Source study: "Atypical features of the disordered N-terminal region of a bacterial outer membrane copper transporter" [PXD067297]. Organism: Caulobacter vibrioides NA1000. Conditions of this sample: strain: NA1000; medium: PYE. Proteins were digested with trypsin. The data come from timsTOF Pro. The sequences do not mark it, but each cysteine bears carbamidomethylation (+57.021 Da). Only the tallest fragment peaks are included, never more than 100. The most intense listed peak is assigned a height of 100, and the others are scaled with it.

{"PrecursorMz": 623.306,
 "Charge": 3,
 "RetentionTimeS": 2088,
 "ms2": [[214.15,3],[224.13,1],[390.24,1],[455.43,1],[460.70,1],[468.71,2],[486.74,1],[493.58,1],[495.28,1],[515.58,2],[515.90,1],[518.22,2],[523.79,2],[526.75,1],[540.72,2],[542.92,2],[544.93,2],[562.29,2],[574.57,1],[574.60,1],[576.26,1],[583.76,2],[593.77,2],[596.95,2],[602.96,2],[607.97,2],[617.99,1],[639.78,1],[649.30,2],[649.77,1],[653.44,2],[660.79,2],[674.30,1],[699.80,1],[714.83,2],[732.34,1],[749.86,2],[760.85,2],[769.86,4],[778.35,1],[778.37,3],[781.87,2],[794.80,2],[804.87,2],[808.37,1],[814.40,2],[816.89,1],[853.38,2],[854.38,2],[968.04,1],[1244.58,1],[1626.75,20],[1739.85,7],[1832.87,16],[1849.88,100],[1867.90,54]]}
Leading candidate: QIAGAALGTDGSVDAITAAK and a calcium ion in place of two protons (+37.947 Da), position not fixed by the fragments
Confidence: 40%
Next best: something unlisted [60%]
Observed mass: 1866.896 Da
Peaks accounted for: 214.15 a2+, 390.24 y4+, 593.77 y12++, 749.86 y16++, 769.86 y17-NH3++, 778.37 y17++, 804.87 y18-H2O++, 1626.75 y18+, 1739.85 y19+